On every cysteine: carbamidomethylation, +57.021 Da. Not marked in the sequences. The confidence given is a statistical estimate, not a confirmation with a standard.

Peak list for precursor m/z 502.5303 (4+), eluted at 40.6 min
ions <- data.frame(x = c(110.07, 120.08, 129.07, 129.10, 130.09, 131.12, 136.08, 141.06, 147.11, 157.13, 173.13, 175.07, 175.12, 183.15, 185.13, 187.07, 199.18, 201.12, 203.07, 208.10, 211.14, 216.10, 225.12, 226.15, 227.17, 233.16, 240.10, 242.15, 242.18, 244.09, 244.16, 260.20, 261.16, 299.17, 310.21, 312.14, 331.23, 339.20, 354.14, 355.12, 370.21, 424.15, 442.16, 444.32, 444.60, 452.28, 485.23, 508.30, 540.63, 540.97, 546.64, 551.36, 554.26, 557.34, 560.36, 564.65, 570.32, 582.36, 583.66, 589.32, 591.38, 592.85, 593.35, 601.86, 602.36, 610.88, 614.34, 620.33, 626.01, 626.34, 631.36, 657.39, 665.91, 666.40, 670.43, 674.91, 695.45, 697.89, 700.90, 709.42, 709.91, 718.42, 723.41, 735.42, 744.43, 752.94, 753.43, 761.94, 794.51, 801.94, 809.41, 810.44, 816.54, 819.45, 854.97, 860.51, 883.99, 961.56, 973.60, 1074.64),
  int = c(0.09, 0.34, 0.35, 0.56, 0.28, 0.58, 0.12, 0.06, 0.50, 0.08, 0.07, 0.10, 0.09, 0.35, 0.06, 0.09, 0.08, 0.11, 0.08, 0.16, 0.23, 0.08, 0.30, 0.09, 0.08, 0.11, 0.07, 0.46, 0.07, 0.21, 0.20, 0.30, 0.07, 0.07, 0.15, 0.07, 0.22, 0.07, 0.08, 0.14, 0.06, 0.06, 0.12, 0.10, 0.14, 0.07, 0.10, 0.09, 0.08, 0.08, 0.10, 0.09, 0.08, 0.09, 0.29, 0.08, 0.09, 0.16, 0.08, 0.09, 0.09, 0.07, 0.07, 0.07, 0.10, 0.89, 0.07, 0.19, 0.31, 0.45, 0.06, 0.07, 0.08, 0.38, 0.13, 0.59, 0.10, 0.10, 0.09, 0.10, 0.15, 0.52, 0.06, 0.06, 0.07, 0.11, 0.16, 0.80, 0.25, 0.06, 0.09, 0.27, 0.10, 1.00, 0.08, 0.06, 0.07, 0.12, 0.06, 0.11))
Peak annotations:
Imm-F: 120.08
internal-GA: 129.07
y1-H2O+: 129.10
y1-NH3+: 130.09
y1+: 147.11
internal-LA-CO: 157.13
internal-SS: 175.07
internal-LA: 185.13
internal-AD: 187.07
internal-DS: 203.07
internal-SQ: 216.10
b2-NH3+: 225.12
internal-PK: 226.15
internal-FL-CO: 233.16
b2+: 242.15
y2-H2O+: 242.18
internal-GAD: 244.09
y2+: 260.20
internal-FL: 261.16
b3+: 299.17
y3+: 331.23
b4+: 370.21
y4+: 444.32
b5+: 485.23
y13+++: 508.30
y14+++: 546.64
b6-H2O+: 554.26
internal-PKFLA: 557.34
y9++: 560.36
y15+++: 570.32
y16+++: 589.32
y5+: 591.38
y10-NH3++: 602.36
y10++: 610.88
y11-H2O++: 665.91
y11-NH3++: 666.40
internal-PKFLAL: 670.43
y11++: 674.91
y12-H2O++: 709.42
y12-NH3++: 709.91
y12++: 718.42
y13-H2O++: 752.94
y13-NH3++: 753.43
y13++: 761.94
y14-H2O++: 810.44
y7+: 816.54
y14++: 819.45
y15++: 854.97
Peptide matches:
1. LQGADSSQTFRPKFLALK (99%)
Mass error: -1.4 ppm
Matched intensity: 63%

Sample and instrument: Experimental condition: run type: standard. The spectra were recorded with HCD fragmentation. These are synthetic peptides, not a digest.